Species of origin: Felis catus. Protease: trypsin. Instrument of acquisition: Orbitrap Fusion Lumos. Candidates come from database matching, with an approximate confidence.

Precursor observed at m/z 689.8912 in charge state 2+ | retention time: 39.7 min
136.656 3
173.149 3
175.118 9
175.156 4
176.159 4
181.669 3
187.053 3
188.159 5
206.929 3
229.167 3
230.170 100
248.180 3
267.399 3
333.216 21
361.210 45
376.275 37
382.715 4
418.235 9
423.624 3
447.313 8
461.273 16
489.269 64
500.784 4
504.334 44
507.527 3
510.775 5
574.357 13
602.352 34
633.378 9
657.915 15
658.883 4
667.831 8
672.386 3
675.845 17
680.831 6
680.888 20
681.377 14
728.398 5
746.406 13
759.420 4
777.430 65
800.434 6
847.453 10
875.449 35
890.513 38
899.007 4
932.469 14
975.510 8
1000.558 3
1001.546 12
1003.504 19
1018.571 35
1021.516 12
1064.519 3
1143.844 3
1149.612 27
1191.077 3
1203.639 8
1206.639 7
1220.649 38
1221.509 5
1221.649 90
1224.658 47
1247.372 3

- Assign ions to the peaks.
    376.275 y1
  447.313 y2
  504.334 y3
  633.378 y4
  777.430 y6
  890.513 y7
  1018.571 y8
  361.210 b1
  489.269 b2
  602.352 b3
  746.406 b5
  875.449 b6
  932.469 b7
  1003.504 b8
  672.386 y5-H2O
  759.420 y6-H2O
  1000.558 y8-H2O
  1001.546 y8-NH3
  500.784 y8-H2O²⁺
  728.398 b5-H2O
  333.216 a1
  461.273 a2
  574.357 a3
  847.453 a6
  975.510 a8
  680.888 precursor-H2O²⁺
  681.377 precursor-NH3²⁺
  230.170 intact tag

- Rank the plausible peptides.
  (tmt)-MQLSGEGAK(tmt)
Reliability: 0.99
Other contenders: none close

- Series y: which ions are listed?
  y1, y2, y3, y4, y6, y7 and y8.

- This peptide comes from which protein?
  Solute carrier family 25 member 11 (SLC25A11, A0ABI7ZSS2), residues 49 to 57.

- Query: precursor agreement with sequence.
  A theoretical m/z of 689.8919 puts the error at -1.0 ppm.